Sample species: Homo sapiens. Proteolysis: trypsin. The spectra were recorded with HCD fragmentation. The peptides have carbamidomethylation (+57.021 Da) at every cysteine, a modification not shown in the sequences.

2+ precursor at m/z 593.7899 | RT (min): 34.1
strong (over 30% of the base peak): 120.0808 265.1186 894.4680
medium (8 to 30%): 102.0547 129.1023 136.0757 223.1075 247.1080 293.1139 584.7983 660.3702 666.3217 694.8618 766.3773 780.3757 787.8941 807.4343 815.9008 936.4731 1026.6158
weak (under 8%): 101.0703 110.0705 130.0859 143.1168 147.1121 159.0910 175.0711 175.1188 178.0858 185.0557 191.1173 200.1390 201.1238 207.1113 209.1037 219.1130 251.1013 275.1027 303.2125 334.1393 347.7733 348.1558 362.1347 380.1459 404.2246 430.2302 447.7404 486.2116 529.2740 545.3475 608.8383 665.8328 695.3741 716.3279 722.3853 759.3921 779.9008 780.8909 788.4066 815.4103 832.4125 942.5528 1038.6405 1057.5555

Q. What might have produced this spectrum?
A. {"[Acetyl]-SYSFDEIRK": "very high, 99%"}

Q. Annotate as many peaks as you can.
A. 102.05 -> a1 | 120.08 -> immonium F | 129.10 -> y1-H2O | 130.09 -> y1-NH3 | 136.08 -> immonium Y | 147.11 -> y1 | 223.11 -> internal YS-CO | 251.10 -> internal YS | 265.12 -> a2 | 275.10 -> b2-H2O | 293.11 -> b2 | 303.21 -> y2 | 362.13 -> b3-H2O | 380.15 -> b3 | 404.22 -> y6(2+) | 447.74 -> y7(2+) | 529.27 -> y8(2+) | 545.35 -> y4 | 660.37 -> y5 | 807.43 -> y6 | 894.47 -> y7

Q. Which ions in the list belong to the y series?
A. y1, y2, y4, y5, y6, y7 and y8.

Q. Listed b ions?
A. b2 and b3.

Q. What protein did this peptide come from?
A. Nicotinamide phosphoribosyltransferase (NAMPT, P43490), residues 470 to 478.